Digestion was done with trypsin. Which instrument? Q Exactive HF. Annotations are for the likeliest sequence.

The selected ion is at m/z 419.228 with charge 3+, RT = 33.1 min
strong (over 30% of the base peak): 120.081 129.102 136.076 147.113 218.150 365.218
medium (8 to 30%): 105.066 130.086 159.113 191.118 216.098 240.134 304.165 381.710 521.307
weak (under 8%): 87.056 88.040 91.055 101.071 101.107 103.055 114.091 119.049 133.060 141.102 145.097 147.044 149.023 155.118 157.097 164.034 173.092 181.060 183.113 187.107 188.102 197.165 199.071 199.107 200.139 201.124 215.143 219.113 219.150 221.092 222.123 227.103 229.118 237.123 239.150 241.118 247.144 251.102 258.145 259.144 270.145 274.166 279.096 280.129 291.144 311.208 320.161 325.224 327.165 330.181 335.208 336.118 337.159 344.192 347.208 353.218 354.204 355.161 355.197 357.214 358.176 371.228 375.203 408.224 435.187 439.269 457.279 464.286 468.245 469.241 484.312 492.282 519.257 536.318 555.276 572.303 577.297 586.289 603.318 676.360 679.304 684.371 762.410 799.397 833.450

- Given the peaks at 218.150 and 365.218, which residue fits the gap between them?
  Gap of 147.068 observed, consistent with residue mass 147.068 for phenylalanine (F).

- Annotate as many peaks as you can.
  147.113 y1 +K
218.150 y2 +A
365.218 y3 +F
183.113 y3++
464.286 y4 +V
521.307 y5 +G
684.371 y6 +Y
799.397 y7 +D
216.098 b2 +SQ
344.192 b3 +K
457.279 b4 +I
572.303 b5 +D
129.102 y1-H2O
130.086 y1-NH3
200.139 y2-H2O
201.124 y2-NH3
347.208 y3-H2O
199.071 b2-NH3
327.165 b3-NH3
439.269 b4-H2O
188.102 a2
157.097 int(GV)
191.118 int(FA-CO)
219.113 int(FA)
219.150 int(VF-CO)
221.092 int(YG)
229.118 int(ID)
247.144 int(VF)
251.102 int(DY-CO)
279.096 int(DY)
304.165 int(GVF)
320.161 int(YGV)
336.118 int(DYG)
357.214 int(KID)
375.203 int(GVFA)
435.187 int(DYGV)
88.040 D immonium
101.071 Q immonium
101.107 K immonium
120.081 F immonium
136.076 Y immonium

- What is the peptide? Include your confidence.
  SQKIDYGVFAK - secure

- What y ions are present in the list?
  y1, y2, y3, y4, y5, y6 and y7.